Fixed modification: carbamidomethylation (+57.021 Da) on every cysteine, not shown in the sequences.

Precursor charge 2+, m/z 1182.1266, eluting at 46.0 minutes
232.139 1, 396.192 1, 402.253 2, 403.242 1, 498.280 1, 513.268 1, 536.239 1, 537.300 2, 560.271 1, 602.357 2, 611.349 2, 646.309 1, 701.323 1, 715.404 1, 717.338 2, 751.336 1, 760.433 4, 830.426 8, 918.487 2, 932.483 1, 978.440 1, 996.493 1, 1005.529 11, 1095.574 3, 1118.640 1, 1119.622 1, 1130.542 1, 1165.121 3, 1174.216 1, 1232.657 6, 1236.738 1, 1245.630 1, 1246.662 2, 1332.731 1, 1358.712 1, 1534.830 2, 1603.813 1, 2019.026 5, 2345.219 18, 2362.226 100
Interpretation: AATIDSSALTTVNLSGTGTSLGIGR (99%)
Modifications: none; Matched intensity: 24%; Backbone bonds with an ion: 12 of 24; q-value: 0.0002; Source protein: S-layer protein (rsaA, P35828); Location: 505-529; Specificity: one end was not made by the enzyme; Residues whose order the peaks leave open: A1-S7, T10-V12, G16-T17, G18-T19, S20-L21, G24-R25
Labelled peaks: {"232.139": "y2", "402.253": "y4", "602.357": "y6", "646.309": "b7", "717.338": "b8", "760.433": "y8", "830.426": "b9", "918.487": "y10", "1005.529": "y11", "1232.657": "y13", "1245.630": "b13", "1358.712": "b14", "1603.813": "b17", "2019.026": "b22"}

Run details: Species: Caulobacter vibrioides NA1000. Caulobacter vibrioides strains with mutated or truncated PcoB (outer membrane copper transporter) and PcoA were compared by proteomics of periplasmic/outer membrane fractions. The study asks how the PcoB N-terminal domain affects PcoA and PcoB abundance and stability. Digestion protease: trypsin. Instrument | timsTOF Pro.